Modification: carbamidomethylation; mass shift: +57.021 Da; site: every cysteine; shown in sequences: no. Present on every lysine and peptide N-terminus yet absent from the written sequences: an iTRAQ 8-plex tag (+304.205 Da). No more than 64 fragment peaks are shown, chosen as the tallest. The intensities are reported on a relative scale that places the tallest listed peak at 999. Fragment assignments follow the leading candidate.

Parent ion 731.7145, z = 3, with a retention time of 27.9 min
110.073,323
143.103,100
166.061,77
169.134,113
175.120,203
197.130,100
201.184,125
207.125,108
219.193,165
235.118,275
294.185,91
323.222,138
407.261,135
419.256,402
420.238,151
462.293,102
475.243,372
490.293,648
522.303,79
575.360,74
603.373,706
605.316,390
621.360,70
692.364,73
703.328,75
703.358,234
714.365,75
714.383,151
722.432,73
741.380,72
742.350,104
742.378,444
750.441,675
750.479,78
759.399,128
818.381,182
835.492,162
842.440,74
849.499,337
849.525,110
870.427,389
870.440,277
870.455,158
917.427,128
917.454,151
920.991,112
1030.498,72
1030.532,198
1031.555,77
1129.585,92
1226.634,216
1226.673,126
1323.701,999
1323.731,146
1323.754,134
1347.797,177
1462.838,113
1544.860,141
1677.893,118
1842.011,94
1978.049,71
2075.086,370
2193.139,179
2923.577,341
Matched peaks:
175.120 → y1 +R
475.243 → y3 +WN
703.358 → y5 +LD
818.381 → y6 +D
917.454 → y7 +V
1030.532 → y8 +L
1129.585 → y9 +V
1226.634 → y10 +P
1323.701 → y11 +P
419.256 → b1 +N
490.293 → b2 +A
605.316 → b3 +N(deam)
742.378 → b4 +H
870.440 → b5 +Q
462.293 → a2
714.383 → a4
842.440 → a5
2193.139 → prec
169.134 → internal PV-CO
197.130 → internal PV
621.360 → internal PPVLVD
110.073 → imm(H)
Peptide: NAN(deam)HQPPVLVDLDWNR
Confidence: confident, 99%
Close rivals: -
Theoretical neutral mass: 2192.1281 Da | Observed mass: 2192.122 Da | Residues whose order the peaks leave open: L12-D13, W14-N15

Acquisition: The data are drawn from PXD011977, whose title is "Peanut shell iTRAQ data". The sample under study is from Arachis hypogaea. Sample conditions: run type: fraction series; material: shell; extract: high-pH reversed-phase peptide fraction; itraq channels: mixed treatment conditions. Enzymatic digestion was performed using trypsin. Which instrument? TripleTOF 5600.